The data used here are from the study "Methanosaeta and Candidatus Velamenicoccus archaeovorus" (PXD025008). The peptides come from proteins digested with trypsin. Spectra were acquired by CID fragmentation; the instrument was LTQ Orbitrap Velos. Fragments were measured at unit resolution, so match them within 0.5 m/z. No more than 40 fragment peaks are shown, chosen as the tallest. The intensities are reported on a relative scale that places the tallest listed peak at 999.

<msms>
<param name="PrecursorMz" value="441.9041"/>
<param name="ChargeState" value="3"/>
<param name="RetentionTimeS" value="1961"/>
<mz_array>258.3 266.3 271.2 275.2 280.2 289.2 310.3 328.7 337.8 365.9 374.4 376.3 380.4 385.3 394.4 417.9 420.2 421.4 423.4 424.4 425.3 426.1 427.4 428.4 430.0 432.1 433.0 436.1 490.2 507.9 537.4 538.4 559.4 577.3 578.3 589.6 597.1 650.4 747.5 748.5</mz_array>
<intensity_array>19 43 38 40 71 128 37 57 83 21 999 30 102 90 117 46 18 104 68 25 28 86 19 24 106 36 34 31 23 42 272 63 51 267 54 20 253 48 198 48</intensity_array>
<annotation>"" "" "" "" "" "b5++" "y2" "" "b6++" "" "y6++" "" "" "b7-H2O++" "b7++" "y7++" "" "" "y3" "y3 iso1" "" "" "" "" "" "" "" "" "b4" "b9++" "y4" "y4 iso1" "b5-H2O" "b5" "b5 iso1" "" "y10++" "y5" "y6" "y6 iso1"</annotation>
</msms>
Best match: MKETSPLNLYK
Confidence: 0.99
Molecular formula: C59H98N14O18S; Calculated mass: 1322.6904 Da; Mass error: +0.0 ppm; Matched intensity: 76%; Backbone bonds with an ion: 7 of 10; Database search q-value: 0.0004; Residues the ladder does not order: K2-T4, Y10-K11